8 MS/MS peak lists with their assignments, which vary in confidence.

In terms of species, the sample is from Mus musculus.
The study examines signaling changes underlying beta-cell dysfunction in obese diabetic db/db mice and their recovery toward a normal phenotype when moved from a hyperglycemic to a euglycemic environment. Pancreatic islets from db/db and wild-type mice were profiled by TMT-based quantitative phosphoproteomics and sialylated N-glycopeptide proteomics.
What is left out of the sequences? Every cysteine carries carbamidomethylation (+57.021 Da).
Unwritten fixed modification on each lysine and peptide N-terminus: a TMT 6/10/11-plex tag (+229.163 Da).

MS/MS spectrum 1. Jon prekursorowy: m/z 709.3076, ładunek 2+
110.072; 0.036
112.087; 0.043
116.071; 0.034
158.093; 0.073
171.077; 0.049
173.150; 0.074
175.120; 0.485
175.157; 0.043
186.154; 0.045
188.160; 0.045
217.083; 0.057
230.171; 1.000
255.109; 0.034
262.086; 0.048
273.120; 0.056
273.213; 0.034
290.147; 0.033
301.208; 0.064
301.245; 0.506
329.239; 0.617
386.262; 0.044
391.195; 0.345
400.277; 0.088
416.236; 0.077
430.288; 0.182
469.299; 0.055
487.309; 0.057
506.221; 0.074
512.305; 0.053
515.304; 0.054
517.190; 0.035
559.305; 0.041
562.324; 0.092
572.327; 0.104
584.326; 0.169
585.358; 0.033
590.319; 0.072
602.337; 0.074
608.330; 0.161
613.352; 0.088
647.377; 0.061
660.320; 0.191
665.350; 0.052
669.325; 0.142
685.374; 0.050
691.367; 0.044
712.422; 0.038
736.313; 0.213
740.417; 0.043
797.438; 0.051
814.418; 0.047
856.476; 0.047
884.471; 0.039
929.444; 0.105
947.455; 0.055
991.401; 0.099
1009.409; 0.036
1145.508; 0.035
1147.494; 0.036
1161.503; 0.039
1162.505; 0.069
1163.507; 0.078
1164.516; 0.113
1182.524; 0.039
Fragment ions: 230.17 intact tag | 329.24 b1 | 301.25 a1 | 175.12 y1 | 391.20 y3 | 736.31 y6 | 660.32 prec-H3PO4++ | 584.33 b4-H3PO4 | 929.44 b7-H3PO4 | 991.40 y9-H3PO4 | 400.28 b2 | 506.22 y4 | 158.09 y1-NH3 | 217.08 int(DT) | 273.12 y2-NH3 | 469.30 b3-H3PO4 | 685.37 b5-H3PO4 | 814.42 b6-H3PO4 | 112.09 immonium R-NH3 | 1009.41 b7-H2O | 290.15 y2
Leading candidate: VAS[+79.9663]DTEDTDR
Probability: 0.90
Next best: VASDT[+79.9663]EDTDR - 0.05
From protein: Arginine-glutamic acid dipeptide repeats protein (Rere, Q80TZ9)
Organism: Mus musculus

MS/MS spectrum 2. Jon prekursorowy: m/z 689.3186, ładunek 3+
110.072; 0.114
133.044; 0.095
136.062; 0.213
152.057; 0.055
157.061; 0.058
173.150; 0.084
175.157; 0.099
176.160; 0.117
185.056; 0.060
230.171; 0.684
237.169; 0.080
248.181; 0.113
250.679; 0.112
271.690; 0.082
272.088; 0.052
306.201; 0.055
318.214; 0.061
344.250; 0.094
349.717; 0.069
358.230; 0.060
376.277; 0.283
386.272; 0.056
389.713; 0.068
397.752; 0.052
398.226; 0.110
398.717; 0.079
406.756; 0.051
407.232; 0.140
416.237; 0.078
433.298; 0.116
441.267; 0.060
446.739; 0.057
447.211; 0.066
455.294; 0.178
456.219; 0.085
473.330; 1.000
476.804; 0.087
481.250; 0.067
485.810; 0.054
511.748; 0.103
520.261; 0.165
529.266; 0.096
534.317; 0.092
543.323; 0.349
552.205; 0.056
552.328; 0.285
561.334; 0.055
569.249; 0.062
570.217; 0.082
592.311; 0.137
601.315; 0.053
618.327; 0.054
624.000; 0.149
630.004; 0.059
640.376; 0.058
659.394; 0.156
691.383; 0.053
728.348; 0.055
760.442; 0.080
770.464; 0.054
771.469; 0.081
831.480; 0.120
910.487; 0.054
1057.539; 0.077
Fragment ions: 473.33 y2 | 230.17 intact tag | 376.28 y1 | 659.39 y4 | 831.48 y6 | 271.69 b2++ | 760.44 y5 | 237.17 y2++ | 1057.54 y8-H2O | 447.21 b5-H3PO4++ | 569.25 b7-H3PO4++ | 386.27 b1 | 306.20 b3-H3PO4++
Leading candidate: RRS[+79.9663]S[+79.9663]DEDATGEPK
Probability: 0.99
From protein: DNA-directed RNA polymerase III subunit RPC3 (Polr3c, Q9D483)
Organism: Mus musculus

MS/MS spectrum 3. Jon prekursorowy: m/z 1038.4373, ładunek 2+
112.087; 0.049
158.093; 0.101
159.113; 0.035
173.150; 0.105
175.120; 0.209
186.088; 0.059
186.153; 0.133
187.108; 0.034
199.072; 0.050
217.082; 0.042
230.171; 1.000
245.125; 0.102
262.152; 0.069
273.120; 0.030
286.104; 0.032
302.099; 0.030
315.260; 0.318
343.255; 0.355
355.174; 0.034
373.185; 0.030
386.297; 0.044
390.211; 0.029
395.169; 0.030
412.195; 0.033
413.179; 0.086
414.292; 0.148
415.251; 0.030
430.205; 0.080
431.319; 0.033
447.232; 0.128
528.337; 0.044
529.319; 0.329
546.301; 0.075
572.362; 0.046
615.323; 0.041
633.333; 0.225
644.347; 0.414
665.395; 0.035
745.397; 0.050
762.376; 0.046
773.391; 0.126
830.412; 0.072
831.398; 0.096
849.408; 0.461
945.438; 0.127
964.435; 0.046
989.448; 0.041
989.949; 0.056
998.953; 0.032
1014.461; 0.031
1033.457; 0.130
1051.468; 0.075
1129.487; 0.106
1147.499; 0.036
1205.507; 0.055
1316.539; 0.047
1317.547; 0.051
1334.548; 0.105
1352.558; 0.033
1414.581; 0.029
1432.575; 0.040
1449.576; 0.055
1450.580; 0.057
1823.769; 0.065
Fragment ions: 230.17 intact tag | 849.41 y8 | 644.35 b4 | 343.26 b1 | 529.32 b3 | 315.26 a1 | 633.33 y6 | 175.12 y1 | 414.29 b2 | 1033.46 y10-H3PO4 | 447.23 y4 | 945.44 b7 | 773.39 b5 | 1129.49 b9-H3PO4 | 1334.55 y13-H3PO4 | 245.13 y2-NH3 | 158.09 y1-NH3 | 831.40 y8-H2O | 430.21 y4-NH3 | 546.30 y5 | 830.41 b6 | 262.15 y2 | 186.09 int(GQ) | 1450.58 y14-H3PO4 M+1 | 989.95 prec-H3PO4++ M+1 | 1449.58 y14-H3PO4 | 1205.51 y12-H3PO4 | 199.07 int(SE-H2O) | 745.40 a5 | 112.09 immonium R-NH3 | 762.38 y7 | 964.44 y9 | 386.30 a2 | 217.08 int(SE) | 615.32 y6-H2O | 989.45 prec-H3PO4++ | 159.11 int(SV-CO) | 187.11 int(SV) | 1014.46 b8-H3PO4 | 273.12 int(GQS) | 302.10 int(ADD) | 373.19 y3-NH3 | 390.21 y3
Leading candidate: LADDEGDS[+79.9663]DSESVGQSR
Probability: 0.95
From protein: Tyrosine-protein kinase BAZ1B (Baz1b, Q9Z277)
Organism: Mus musculus

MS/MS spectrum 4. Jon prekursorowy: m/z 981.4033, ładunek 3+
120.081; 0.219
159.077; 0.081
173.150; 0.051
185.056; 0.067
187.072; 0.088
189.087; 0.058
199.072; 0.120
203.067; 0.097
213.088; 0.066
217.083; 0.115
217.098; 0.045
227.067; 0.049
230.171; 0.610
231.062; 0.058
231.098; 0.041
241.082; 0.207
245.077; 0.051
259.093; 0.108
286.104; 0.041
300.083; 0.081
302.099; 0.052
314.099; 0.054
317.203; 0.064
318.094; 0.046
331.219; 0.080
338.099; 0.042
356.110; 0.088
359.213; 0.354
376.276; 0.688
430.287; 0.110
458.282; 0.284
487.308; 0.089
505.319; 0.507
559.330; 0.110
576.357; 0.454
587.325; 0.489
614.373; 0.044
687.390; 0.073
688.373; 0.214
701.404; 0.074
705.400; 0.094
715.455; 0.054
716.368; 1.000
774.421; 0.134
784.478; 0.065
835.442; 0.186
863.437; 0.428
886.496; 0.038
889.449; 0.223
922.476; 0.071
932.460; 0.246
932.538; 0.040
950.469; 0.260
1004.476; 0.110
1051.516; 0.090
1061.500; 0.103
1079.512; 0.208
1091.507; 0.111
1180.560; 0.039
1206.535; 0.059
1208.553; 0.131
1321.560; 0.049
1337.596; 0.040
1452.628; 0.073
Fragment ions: 716.37 b4 | 376.28 y1 | 230.17 intact tag | 505.32 y2 | 587.33 b3 | 576.36 y3 | 863.44 b5 | 359.21 b1 | 458.28 b2 | 950.47 b6 | 932.46 b6-H2O | 889.45 y6-H3PO4 | 120.08 immonium F | 688.37 y4-NH3 | 1079.51 b7 | 241.08 int(EE-H2O) | 835.44 a5 | 774.42 y5-H3PO4 | 1208.55 b8 | 199.07 int(SE-H2O) | 217.08 int(SE) | 1091.51 y8-H3PO4 | 430.29 a2 | 559.33 a3 | 1004.48 y7-H3PO4 | 259.09 int(EE) | 1061.50 b7-H2O | 203.07 int(DS) | 705.40 y4 | 1051.52 a7 | 487.31 y2-H2O | 187.07 int(DA) | 159.08 int(DA-CO) | 300.08 int(DDS-H2O) | 331.22 a1 | 687.39 y4-H2O | 1452.63 b10 | 922.48 a6 | 185.06 int(DS-H2O) | 1206.54 y9-H3PO4 | 231.06 int(DD) | 189.09 int(SE-CO) | 302.10 int(DAD) | 245.08 int(ED) | 227.07 int(ED-H2O) | 1321.56 y10-H3PO4 | 318.09 int(DDS) | 231.10 int(EE-CO) | 1337.60 b9 | 1180.56 a8
Leading candidate: EVEEFSEEEDADDSDDS[+79.9663]EAEK
Probability: 0.98
From protein: WW domain-binding protein 11 (Wbp11, Q923D5)
Organism: Mus musculus

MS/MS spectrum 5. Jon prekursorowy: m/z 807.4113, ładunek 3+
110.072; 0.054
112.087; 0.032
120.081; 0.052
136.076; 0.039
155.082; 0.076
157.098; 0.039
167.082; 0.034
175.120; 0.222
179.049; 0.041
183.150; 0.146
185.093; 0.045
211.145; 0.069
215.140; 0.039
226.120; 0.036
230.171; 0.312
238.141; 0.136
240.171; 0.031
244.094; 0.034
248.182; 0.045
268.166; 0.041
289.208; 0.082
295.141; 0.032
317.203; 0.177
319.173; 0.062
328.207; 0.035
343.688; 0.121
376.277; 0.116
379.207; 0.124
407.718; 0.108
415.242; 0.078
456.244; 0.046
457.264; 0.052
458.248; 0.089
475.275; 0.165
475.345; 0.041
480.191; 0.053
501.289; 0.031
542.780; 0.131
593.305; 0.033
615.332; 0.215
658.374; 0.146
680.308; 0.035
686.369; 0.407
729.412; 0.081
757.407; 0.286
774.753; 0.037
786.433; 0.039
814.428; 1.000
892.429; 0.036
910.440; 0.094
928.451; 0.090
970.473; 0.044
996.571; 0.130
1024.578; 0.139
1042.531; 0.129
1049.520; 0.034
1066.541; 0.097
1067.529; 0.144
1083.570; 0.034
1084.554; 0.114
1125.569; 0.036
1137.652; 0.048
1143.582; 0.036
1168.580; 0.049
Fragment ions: 814.43 b8 | 686.37 b6 | 230.17 intact tag | 757.41 b7 | 175.12 y1 | 615.33 b5 | 317.20 b1 | 475.28 y4 | 183.15 int(PL-CO) | 658.37 a6 | 238.14 y4++ | 542.78 y10-H3PO4++ | 1084.55 y10-H3PO4 | 458.25 y4-NH3 | 289.21 a1 | 729.41 a7 | 155.08 int(GP) | 211.15 int(PL) | 457.26 y4-H2O | 1137.65 b11 | 185.09 int(PS) | 268.17 int(GPL) | 786.43 a8 | 157.10 int(PS-CO) | 215.14 int(LT) | 774.75 prec-H3PO4+++ | 226.12 int(AGP) | 167.08 int(PS-H2O) | 593.31 y11-H3PO4++ | 112.09 immonium R-NH3 | 501.29 b3
Leading candidate: SPSGGAAGPLLTPSQS[+79.9663]LDGSRR
Probability: 0.55
Next best: SPSGGAAGPLLTPS[+79.9663]QSLDGSRR - 0.45
From protein: BTB/POZ domain-containing protein KCTD12 (Kctd12, Q6WVG3)
Organism: Mus musculus

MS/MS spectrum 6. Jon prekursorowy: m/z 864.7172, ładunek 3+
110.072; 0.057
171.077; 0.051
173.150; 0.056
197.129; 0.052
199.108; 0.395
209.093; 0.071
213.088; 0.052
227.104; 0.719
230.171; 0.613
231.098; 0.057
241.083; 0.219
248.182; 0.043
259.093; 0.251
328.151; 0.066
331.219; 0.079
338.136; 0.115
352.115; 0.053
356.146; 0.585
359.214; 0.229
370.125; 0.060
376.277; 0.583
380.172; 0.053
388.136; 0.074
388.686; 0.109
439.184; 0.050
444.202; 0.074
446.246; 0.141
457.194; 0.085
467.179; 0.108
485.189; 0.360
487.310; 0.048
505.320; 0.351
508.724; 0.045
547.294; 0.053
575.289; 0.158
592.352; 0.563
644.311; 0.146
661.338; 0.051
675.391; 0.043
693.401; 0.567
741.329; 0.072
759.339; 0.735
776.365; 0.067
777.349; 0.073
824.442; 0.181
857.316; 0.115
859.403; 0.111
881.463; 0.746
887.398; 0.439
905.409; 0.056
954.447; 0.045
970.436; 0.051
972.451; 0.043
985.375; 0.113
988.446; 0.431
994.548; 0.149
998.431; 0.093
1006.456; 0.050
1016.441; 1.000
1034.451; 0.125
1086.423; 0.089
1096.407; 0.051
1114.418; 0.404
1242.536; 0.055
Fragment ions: 1016.44 b7-H3PO4 | 881.46 y6 | 759.34 b5-H3PO4 | 227.10 int(EP) | 230.17 intact tag | 356.15 int(EPE) | 376.28 y1 | 693.40 y4 | 592.35 y3 | 887.40 b6-H3PO4 | 1114.42 b7 | 199.11 int(EP-CO) | 485.19 int(EPEE) | 505.32 y2 | 259.09 int(EE) | 359.21 b1 | 241.08 int(EE-H2O) | 824.44 y5 | 575.29 b3 | 994.55 y7 | 644.31 b4-H3PO4 | 446.25 b2 | 338.14 int(EPE-H2O) | 857.32 b5 | 985.38 b6 | 1086.42 a7 | 331.22 a1 | 388.14 int(EEE) | 209.09 int(EP-H2O) | 370.13 int(EEE-H2O) | 231.10 int(EE-CO) | 1242.54 b9-H3PO4 | 547.29 a3 | 1096.41 b7-H2O | 487.31 y2-H2O | 675.39 y4-H2O
Leading candidate: ESES[+79.9663]DQEPEEEIGMTSEK
Probability: 0.99
From protein: Ankyrin-2 (Ank2, Q8C8R3)
Organism: Mus musculus

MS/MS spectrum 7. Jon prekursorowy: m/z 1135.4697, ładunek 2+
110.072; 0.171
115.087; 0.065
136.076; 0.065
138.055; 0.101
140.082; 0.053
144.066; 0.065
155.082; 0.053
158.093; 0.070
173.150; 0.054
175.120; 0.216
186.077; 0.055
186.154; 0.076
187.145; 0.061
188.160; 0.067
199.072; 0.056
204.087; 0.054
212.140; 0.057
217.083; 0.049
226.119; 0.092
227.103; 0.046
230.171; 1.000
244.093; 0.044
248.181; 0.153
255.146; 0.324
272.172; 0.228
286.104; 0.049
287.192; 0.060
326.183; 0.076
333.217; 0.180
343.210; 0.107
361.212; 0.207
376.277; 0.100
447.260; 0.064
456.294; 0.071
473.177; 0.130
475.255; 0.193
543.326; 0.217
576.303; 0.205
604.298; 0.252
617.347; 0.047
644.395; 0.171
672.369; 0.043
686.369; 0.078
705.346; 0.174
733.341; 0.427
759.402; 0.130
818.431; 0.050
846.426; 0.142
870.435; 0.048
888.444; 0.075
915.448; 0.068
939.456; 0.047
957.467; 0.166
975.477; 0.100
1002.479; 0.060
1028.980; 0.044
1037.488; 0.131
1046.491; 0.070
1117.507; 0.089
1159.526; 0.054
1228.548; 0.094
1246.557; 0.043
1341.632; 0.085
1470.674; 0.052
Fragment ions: 230.17 intact tag | 733.34 b4 | 255.15 y2-NH3 | 604.30 b3 | 272.17 y2 | 543.33 y5 | 175.12 y1 | 361.21 b1 | 576.30 a3 | 475.26 b2 | 333.22 a1 | 705.35 a4 | 957.47 y9-H3PO4 | 846.43 b5 | 759.40 y7 | 343.21 y3 | 1117.51 b8-H3PO4 | 326.18 y3-NH3 | 888.44 y8 | 456.29 y4 | 158.09 y1-NH3 | 915.45 b6-H3PO4 | 447.26 a2 | 1002.48 b7-H3PO4 | 199.07 int(ES-H2O) | 1159.53 y11-H3PO4 | 818.43 a5 | 217.08 int(ES) | 870.44 y8-H2O | 244.09 int(NE) | 672.37 y6
Leading candidate: MNEEIS[+79.9663]SDS[+79.9663]ESESLAPR
Probability: 0.80

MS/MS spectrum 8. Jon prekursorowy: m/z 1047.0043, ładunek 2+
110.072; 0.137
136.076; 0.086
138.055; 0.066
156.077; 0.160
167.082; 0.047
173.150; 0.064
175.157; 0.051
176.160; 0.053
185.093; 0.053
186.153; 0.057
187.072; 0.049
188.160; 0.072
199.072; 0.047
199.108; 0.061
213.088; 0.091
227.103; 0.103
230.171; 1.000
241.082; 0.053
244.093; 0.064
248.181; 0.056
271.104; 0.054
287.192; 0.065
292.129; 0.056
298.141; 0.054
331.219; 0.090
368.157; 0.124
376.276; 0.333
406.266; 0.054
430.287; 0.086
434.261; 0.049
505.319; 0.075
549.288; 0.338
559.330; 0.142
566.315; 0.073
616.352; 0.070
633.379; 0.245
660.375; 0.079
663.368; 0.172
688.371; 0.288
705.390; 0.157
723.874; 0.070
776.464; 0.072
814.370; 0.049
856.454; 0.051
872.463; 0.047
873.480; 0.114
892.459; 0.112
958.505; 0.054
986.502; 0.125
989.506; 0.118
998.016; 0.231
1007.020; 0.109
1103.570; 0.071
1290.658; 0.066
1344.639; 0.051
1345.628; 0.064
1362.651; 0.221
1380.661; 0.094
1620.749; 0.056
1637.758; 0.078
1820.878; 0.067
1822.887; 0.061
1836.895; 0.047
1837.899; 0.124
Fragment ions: 230.17 intact tag | 549.29 b3 | 376.28 y1 | 633.38 y3 | 998.02 prec-H3PO4++ | 1362.65 b11-H3PO4 | 705.39 b4 | 873.48 b6-H3PO4 | 892.46 y6 | 505.32 y2 | 1103.57 b8-H3PO4 | 723.87 y11-H3PO4++ | 616.35 y3-NH3 | 287.19 b1 | 406.27 a2 | 434.26 b2
Leading candidate: GFDRVS[+79.9663]TEGSDQEK
Probability: 0.65
Next best: GFDRVST[+79.9663]EGSDQEK - 0.30
From protein: Peptidyl-glycine alpha-amidating monooxygenase (Pam, P97467)
Organism: Mus musculus